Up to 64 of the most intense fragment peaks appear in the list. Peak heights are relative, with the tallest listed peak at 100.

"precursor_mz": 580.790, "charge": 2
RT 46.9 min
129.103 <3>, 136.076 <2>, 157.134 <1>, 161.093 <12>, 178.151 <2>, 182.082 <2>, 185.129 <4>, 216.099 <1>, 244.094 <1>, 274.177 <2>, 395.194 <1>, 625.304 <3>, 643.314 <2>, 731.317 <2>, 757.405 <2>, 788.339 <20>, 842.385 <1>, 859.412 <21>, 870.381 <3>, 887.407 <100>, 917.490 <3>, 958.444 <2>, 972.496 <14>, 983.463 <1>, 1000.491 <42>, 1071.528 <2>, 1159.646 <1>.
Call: NEAREMGVIAA
Certainty: 0.99
Chemical formula: C47H81N15O17S | Matched intensity: 92% | Organism: Homo sapiens | Residues the ladder does not order: N1-E2, A3-M6
Assigned peaks:
129.103 <3> (unknown), 136.076 <2> (unknown), 157.134 <1> (int(IA-CO)), 161.093 <12> (y2), 178.151 <2> (unknown), 182.082 <2> (unknown), 185.129 <4> (int(IA)), 216.099 <1> (a2), 244.094 <1> (b2), 274.177 <2> (y3), 395.194 <1> (unknown), 625.304 <3> (unknown), 643.314 <2> (unknown), 731.317 <2> (b6), 757.405 <2> (unknown), 788.339 <20> (b7), 842.385 <1> (unknown), 859.412 <21> (a8), 870.381 <3> (b8-NH3), 887.407 <100> (b8), 917.490 <3> (y9), 958.444 <2> (unknown), 972.496 <14> (a9), 983.463 <1> (b9-NH3), 1000.491 <42> (b9), 1071.528 <2> (b10), 1159.646 <1> (unknown).

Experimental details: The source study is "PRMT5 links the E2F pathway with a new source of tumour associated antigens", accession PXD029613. Sampled organism(s): Homo sapiens. Conditions of this sample: strain: HCT116; material: colon cancer cells. Take into account that no protease digestion was applied to these peptides. Instrument: Orbitrap Fusion Lumos.